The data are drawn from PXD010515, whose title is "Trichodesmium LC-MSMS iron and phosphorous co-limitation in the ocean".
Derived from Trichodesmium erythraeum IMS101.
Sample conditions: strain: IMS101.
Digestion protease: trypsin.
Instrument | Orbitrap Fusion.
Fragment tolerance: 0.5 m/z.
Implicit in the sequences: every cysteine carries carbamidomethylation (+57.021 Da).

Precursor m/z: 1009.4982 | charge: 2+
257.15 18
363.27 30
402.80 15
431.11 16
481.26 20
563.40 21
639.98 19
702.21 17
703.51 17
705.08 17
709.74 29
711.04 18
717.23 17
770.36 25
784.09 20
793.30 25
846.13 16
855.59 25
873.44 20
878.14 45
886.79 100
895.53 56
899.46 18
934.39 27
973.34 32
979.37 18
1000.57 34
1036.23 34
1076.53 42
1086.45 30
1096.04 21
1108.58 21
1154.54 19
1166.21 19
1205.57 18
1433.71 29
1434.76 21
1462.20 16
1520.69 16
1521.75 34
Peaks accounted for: 1076.53 (y10); 1000.57 (precursor-H2O++); 363.27 (y3); 1433.71 (y13); 563.40 (y5); 1434.76 (y13 13C); 481.26 (b4-NH3); 257.15 (b2); 1205.57 (y11); 1520.69 (y14)
Top candidate: QQQISNNEAQSNLSITSR
Confidence: very likely
Mods: none; Chemical formula: C80H136N28O33; Mass error: -0.3 ppm; Share of listed intensity explained: 24%; Backbone bonds with an ion: 7 of 17; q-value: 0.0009